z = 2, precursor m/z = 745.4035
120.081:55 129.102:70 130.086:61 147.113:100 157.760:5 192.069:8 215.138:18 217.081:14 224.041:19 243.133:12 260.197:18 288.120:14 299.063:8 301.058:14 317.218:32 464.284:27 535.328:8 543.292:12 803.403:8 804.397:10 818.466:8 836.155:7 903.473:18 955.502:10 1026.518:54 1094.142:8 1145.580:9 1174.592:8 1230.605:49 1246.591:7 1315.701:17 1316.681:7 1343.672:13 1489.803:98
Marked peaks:
  147.11 y1 +K
  260.20 y2 +I
  317.22 y3 +G
  464.28 y4 +F
  535.33 y5 +A
  818.47 y8 +PSV
  217.08 b2 +SE
  288.12 b3 +A
  543.29 b5 +VR
  955.50 b9
  1026.52 b10 +A
  1230.61 b12 +FG
  1343.67 b13 +I
  129.10 y1-H2O
  130.09 y1-NH3
  1315.70 a13
  1489.80 p
  120.08 imm. F
Candidates, best first: {"SEAVREPSVAFGIK": "high, 99%"}
Monoisotopic mass: 1488.7936 Da
Share of listed intensity explained: 80%
Bonds covered: 9 of 13
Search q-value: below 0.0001
Organism: Bacillus subtilis
Residues the ladder does not order: S1-E2, V4-R5, P7-V9

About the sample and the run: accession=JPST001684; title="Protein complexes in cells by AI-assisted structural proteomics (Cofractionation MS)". Sample origin: Bacillus subtilis subsp. subtilis str. 168. Recorded for this sample: strain: 168. The peptides come from proteins digested with trypsin. Note that the instrument was Q Exactive.